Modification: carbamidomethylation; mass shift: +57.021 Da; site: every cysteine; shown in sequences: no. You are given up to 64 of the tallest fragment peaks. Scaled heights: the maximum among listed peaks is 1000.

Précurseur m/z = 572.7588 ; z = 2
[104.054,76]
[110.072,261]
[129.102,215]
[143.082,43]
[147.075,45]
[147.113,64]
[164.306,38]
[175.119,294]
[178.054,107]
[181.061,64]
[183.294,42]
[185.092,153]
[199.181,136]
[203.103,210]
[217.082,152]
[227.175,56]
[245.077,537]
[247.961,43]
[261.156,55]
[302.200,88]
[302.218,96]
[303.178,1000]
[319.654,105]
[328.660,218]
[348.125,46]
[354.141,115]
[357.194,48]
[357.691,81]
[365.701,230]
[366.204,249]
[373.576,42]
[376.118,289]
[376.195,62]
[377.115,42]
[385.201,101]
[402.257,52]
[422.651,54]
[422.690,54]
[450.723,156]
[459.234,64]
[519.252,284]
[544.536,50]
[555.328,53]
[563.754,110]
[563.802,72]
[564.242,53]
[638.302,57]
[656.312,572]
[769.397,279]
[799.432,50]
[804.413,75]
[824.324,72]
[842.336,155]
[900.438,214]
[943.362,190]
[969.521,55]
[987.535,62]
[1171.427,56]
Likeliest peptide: DEMLHTDQR
How sure: 0.99
Chemical formula: C45H73N15O18S
Monoisotopic mass: 1143.4979 Da
Error: +4.5 ppm
Explained intensity: 63%
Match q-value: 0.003
From protein: AT-rich interactive domain-containing protein 1A (ARID1A, O14497)
Species: Homo sapiens
Observed mass: 1143.503 Da
Cleavage: one end was not made by the enzyme
Order not shown by the fragments: D1-E2, T6-D7
Interpreted peaks:
[104.054,76] = immonium M
[110.072,261] = immonium H
[129.102,215] = ?
[143.082,43] = ?
[147.075,45] = ?
[147.113,64] = ?
[164.306,38] = ?
[175.119,294] = y1
[178.054,107] = ?
[181.061,64] = ?
[183.294,42] = ?
[185.092,153] = ?
[199.181,136] = ?
[203.103,210] = ?
[217.082,152] = a2
[227.175,56] = ?
[245.077,537] = b2
[247.961,43] = ?
[261.156,55] = ?
[302.200,88] = ?
[302.218,96] = ?
[303.178,1000] = y2
[319.654,105] = y5-H2O++
[328.660,218] = y5++
[348.125,46] = a3
[354.141,115] = int(HTD)
[357.194,48] = ?
[357.691,81] = ?
[365.701,230] = ?
[366.204,249] = ?
[373.576,42] = ?
[376.118,289] = b3
[376.195,62] = y6-H2O++
[377.115,42] = ?
[385.201,101] = y6++
[402.257,52] = ?
[422.651,54] = ?
[422.690,54] = ?
[450.723,156] = y7++
[459.234,64] = ?
[519.252,284] = y4
[544.536,50] = ?
[555.328,53] = ?
[563.754,110] = parent-H2O++
[563.802,72] = ?
[564.242,53] = parent-NH3++
[638.302,57] = y5-H2O
[656.312,572] = y5
[769.397,279] = y6
[799.432,50] = ?
[804.413,75] = ?
[824.324,72] = b7-H2O
[842.336,155] = b7
[900.438,214] = y7
[943.362,190] = ?
[969.521,55] = ?
[987.535,62] = ?
[1171.427,56] = ?

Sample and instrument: Organism: Homo sapiens. The enzyme used for digestion was trypsin. Fragmented by HCD.